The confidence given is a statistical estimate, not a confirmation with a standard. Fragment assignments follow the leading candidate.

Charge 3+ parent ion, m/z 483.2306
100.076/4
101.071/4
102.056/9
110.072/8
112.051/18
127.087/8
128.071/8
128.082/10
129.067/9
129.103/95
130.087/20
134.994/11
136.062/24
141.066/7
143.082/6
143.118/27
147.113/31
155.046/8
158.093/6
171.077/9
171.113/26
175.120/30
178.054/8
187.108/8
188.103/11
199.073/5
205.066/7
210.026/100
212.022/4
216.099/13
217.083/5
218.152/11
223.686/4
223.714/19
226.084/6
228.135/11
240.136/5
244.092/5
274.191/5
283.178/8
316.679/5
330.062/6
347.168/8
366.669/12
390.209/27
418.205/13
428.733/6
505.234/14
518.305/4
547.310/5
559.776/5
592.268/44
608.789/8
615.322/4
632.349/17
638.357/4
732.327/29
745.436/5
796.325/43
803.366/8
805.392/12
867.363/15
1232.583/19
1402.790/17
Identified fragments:
175.120	y1
390.209	y3
518.305	y4
632.349	y5
316.679	y5^2+
745.436	y6
559.776	y9^2+
1232.583	y10
216.099	b2
158.093	y1-NH3
615.322	y5-NH3
428.733	y7-H2O^2+
199.073	b2-NH3
188.103	a2
101.071	immonium Q
102.056	immonium E
Likeliest peptide: NTNEDEINKSQR - confident, 99%
Formula: C56H94N20O25; Precursor error: +0.0 ppm; Intensity explained: 18%; Bonds covered: 7 of 11; Taxon: Saccharomyces cerevisiae; Measured neutral mass: 1446.670 Da; Residues whose order the peaks leave open: N1-T2, E4-E6, S10-Q11

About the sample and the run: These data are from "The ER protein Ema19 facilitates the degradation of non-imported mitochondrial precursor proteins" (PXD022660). Species listed for the study: Chlamydomonas reinhardtii and Saccharomyces cerevisiae. Sample details: material: cell lysate; medium: full medium with 2% glucose; extract: GFP-Trap co-immunoprecipitation, on-bead tryptic digest. Digested with trypsin. Which instrument? Q Exactive HF. Fragment peaks have been charge-reduced to 1+ wherever their charge could be determined.